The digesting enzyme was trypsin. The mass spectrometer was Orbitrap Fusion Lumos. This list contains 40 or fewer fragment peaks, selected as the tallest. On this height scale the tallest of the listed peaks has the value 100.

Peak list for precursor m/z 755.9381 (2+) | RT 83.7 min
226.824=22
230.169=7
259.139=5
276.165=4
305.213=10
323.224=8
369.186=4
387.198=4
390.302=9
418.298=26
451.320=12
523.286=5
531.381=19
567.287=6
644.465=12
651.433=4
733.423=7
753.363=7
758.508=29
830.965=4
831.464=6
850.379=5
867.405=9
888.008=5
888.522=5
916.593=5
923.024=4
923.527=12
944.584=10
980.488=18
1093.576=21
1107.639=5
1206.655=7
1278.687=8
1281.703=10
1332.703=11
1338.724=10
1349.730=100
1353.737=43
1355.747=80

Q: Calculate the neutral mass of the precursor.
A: It comes to 1509.862 Da, via (m/z − 1.00728) × 2.

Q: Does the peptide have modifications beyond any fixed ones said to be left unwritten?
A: Yes, the peptide has a TMTpro tag on the N-terminus.

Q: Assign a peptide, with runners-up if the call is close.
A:
* (+304.21)-LILNWYQTR 99%

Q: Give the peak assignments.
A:
758.508	b(4)
418.298	b(1)
1093.576	y(8)
531.381	b(2)
980.488	y(7)
644.465	b(3)
305.213	whole tag
944.584	b(5)
867.405	y(6)
390.302	a(1)
753.363	y(5)
567.287	y(4)
1107.639	b(6)
916.593	a(5)
259.139	y(2)-NH3
850.379	y(6)-NH3
276.165	y(2)
387.198	y(3)-NH3

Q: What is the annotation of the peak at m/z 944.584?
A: Peak at m/z 944.584, assigned b(5): the first 5 residues (LILNW), charge 1+.